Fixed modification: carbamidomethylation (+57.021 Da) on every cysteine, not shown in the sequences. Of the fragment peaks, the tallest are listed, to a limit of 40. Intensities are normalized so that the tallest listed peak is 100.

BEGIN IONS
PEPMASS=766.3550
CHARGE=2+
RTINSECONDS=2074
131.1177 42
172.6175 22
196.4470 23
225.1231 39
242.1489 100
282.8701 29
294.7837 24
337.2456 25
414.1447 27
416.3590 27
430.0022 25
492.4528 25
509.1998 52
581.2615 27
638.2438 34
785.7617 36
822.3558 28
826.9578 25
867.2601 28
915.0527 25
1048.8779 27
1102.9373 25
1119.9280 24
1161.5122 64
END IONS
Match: LQEPNQALESCDK, probability 90%
Calculated mass: 1530.6984 Da; Precursor error: -1.9 ppm; Share of listed intensity explained: 43%; Taxon: Sparus aurata; Neutral mass: 1530.695 Da; Residues whose order the peaks leave open: L1-Q2, P4-Q6, A7-L8, S10-K13
Interpreted peaks: b2 (242.1489); y10 (1161.5122); y4 (509.1998); b2-NH3 (225.1231); y5 (638.2438); y7 (822.3558); y10^2 (581.2615)

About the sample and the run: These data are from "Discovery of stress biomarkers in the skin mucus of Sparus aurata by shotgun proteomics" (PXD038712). The sample under study is from Sparus aurata. Conditions of this sample: material: skin mucus; treatment: hypoxia. Proteins were proteolysed with trypsin. Instrument | Q Exactive.